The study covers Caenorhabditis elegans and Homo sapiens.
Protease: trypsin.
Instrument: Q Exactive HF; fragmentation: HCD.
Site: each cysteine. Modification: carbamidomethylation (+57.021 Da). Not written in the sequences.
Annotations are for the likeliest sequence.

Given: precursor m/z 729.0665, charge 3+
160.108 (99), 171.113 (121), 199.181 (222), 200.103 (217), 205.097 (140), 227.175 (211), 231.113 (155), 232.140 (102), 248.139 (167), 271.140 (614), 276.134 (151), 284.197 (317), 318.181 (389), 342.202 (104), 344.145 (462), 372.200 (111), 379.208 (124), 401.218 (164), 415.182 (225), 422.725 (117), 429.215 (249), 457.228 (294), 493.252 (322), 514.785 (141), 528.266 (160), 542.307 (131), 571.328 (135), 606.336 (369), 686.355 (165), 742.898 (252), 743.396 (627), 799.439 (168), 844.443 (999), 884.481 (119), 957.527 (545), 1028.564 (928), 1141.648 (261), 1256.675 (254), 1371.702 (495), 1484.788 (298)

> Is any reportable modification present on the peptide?
No.

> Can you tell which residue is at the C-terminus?
Arginine (R).

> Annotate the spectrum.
{"232.140": "y_2+ +GR", "379.208": "y_3+ +F", "493.252": "y_4+ +N", "606.336": "y_5+ +L", "743.396": "y_6+ +H", "372.200": "y_6++", "844.443": "y_7+ +T", "422.725": "y_7++", "957.527": "y_8+ +I", "1028.564": "y_9+ +A", "514.785": "y_9++", "1141.648": "y_10+ +I", "571.328": "y_10++", "1256.675": "y_11+ +D", "1371.702": "y_12+ +D", "686.355": "y_12++", "1484.788": "y_13+ +L", "742.898": "y_13++", "799.439": "y_14++ +L", "271.140": "b_3+ +AAQ", "171.113": "int GL", "199.181": "int LL-CO", "200.103": "int AQ", "205.097": "int FG", "227.175": "int LL", "248.139": "int QF-CO", "276.134": "int QF", "284.197": "int GLL", "318.181": "int FGL", "342.202": "int LLD", "344.145": "int LDD", "415.182": "int DDIA", "457.228": "int LLDD"}

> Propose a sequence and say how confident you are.
AAQFGLLLDDIAITHLNFGR, probability 99%

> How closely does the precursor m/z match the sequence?
Calculated m/z 729.0637 implies an error of +3.9 ppm.